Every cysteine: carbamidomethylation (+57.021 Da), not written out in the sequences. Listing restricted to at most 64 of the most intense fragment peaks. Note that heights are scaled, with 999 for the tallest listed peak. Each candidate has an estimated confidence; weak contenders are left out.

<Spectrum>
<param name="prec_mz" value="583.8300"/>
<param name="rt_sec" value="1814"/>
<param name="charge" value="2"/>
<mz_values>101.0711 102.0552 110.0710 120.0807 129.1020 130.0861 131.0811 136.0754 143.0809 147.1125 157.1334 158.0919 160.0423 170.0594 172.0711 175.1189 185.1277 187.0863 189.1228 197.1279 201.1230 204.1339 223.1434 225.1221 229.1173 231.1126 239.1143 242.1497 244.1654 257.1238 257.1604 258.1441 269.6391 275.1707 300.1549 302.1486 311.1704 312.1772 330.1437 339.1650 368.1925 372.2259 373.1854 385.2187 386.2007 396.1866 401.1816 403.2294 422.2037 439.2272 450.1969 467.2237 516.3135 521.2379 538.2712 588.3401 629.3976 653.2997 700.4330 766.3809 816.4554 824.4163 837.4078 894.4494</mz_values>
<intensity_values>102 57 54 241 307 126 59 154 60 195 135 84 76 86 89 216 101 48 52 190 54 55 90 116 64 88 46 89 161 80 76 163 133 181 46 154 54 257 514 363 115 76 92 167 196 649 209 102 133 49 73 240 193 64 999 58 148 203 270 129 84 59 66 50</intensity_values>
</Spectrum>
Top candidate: [Gln->pyro-Glu]-QLNGAALIQQK
Est. probability: 50%
Alternatives: [Gln->pyro-Glu]-QLNGAALLQQK (50%)
Leucine and isoleucine cannot be told apart here.
Neutral mass: 1165.645 Da
Peak annotations, assuming the first: 101.0711 Imm-Q; 129.1020 y1-H2O; 130.0861 y1-NH3; 143.0809 internal-AA; 147.1125 y1; 157.1334 internal-AL-CO; 172.0711 internal-NG; 185.1277 internal-AL; 197.1279 a2; 225.1221 b2; 242.1497 internal-IQ; 257.1238 internal-QQ; 257.1604 y2-H2O; 258.1441 y2-NH3; 275.1707 y2; 311.1704 a3; 339.1650 b3; 368.1925 a4; 385.2187 y3-H2O; 386.2007 y3-NH3; 396.1866 b4; 403.2294 y3; 439.2272 a5; 450.1969 b5-NH3; 467.2237 b5; 516.3135 y4; 521.2379 b6-NH3; 629.3976 y5; 700.4330 y6

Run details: Source species: Homo sapiens. Sample details: run type: fraction series; material: post-mortem brain tissue; clinical group: dementia; fraction: ERLIC fraction 06. Enzymatic digestion was performed using trypsin. The method of fragmentation was HCD.